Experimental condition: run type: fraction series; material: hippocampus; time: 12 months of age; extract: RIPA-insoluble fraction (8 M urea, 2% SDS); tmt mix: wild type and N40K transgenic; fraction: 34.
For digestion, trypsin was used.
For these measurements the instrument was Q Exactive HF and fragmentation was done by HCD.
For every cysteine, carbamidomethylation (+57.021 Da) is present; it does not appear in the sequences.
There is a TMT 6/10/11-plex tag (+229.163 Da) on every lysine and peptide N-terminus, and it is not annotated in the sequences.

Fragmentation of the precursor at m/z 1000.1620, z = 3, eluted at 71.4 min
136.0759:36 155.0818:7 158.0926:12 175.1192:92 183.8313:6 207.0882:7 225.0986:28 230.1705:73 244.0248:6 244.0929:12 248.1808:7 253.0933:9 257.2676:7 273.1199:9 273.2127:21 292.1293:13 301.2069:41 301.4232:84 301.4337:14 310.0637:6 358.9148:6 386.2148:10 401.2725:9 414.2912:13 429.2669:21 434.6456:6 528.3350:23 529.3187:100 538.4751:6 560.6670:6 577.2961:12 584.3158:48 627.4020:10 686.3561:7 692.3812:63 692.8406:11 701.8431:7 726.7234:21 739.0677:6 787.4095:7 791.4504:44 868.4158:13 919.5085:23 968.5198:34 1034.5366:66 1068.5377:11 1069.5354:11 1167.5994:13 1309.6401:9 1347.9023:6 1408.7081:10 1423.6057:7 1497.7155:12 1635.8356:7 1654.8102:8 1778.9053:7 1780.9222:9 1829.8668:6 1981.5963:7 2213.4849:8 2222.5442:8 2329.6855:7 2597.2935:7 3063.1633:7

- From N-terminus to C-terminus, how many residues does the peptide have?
  It contains 25 residues.

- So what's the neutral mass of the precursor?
  2997.464 Da, which is the difference m/z − 1.00728 multiplied by 3.

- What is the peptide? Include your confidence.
  1) ALDYVQDHSSGVSNEVSIYQSSIDR (near certain)

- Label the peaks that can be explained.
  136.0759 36 imm(Y)
155.0818 7 unknown
158.0926 12 y1-NH3
175.1192 92 y1
183.8313 6 unknown
207.0882 7 internal-HS-H2O
225.0986 28 internal-HS
230.1705 73 cleaved tag
244.0248 6 unknown
244.0929 12 internal-QD
248.1808 7 unknown
253.0933 9 internal-DH
257.2676 7 unknown
273.1199 9 y2-NH3
273.2127 21 a1
292.1293 13 internal-YQ
301.2069 41 b1
301.4232 84 unknown
301.4337 14 unknown
310.0637 6 unknown
358.9148 6 unknown
386.2148 10 unknown
401.2725 9 unknown
414.2912 13 b2
429.2669 21 unknown
434.6456 6 unknown
528.3350 23 unknown
529.3187 100 b3
538.4751 6 unknown
560.6670 6 unknown
577.2961 12 y5
584.3158 48 unknown
627.4020 10 unknown
686.3561 7 unknown
692.3812 63 b4
692.8406 11 b11-H2O²⁺
701.8431 7 b11²⁺
726.7234 21 unknown
739.0677 6 unknown
787.4095 7 unknown
791.4504 44 b5
868.4158 13 y7
919.5085 23 b6
968.5198 34 unknown
1034.5366 66 b7
1068.5377 11 y9
1069.5354 11 y9 M+1
1167.5994 13 y10
1309.6401 9 unknown
1347.9023 6 unknown
1408.7081 10 unknown
1423.6057 7 unknown
1497.7155 12 y13
1635.8356 7 unknown
1654.8102 8 unknown
1778.9053 7 unknown
1780.9222 9 unknown
1829.8668 6 unknown
1981.5963 7 unknown
2213.4849 8 unknown
2222.5442 8 unknown
2329.6855 7 unknown
2597.2935 7 unknown
3063.1633 7 unknown

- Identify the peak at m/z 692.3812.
  At m/z 692.3812: b4, corresponding to the first 4 residues (ALDY), charge 1+.